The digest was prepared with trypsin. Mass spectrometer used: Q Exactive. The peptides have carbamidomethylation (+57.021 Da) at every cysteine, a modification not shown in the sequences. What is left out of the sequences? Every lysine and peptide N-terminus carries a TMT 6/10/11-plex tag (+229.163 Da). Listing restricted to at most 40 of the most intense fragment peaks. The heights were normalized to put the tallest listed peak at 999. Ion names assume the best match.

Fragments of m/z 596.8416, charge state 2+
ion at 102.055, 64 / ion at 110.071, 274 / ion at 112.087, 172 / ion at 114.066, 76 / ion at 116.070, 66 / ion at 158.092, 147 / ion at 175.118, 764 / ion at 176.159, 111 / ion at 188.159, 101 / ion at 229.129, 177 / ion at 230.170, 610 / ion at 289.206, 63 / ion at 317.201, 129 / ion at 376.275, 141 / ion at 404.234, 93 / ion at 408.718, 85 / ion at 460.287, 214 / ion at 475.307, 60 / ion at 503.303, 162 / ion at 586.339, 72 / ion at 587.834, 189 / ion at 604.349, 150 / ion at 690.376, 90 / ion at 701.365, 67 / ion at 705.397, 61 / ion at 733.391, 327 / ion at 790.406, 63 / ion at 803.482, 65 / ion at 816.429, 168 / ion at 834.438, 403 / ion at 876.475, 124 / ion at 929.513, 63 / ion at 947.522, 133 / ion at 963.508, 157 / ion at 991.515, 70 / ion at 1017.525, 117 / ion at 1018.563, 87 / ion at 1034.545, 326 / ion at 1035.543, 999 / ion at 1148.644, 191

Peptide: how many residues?
9 residues long.

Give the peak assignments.
- y1 +R, 175.118
- y4 +TLA, 460.287
- y6 +TE, 690.376
- y8 +SV, 876.475
- b1 +S, 317.201
- b2 +S, 404.234
- b3 +V, 503.303
- b4 +T, 604.349
- b5 +E, 733.391
- b6 +T, 834.438
- b7 +L, 947.522
- b8 +A, 1018.563
- y1-NH3, 158.092
- y2-NH3, 229.129
- b4-H2O, 586.339
- b6-H2O, 816.429
- b7-H2O, 929.513
- a1, 289.206
- a3, 475.307
- a5, 705.397
- precursor-H2O²⁺, 587.834
- Imm-E, 102.055
- Imm-R-NH3, 112.087
- tag ion, 230.170

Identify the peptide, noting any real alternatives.
SSVTETLAR
Reliability: 99%

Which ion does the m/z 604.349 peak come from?
Identity of m/z 604.349: b4 - the first 4 residues (SSVT), charge 1+.

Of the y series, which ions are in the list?
y1, y4, y6 and y8.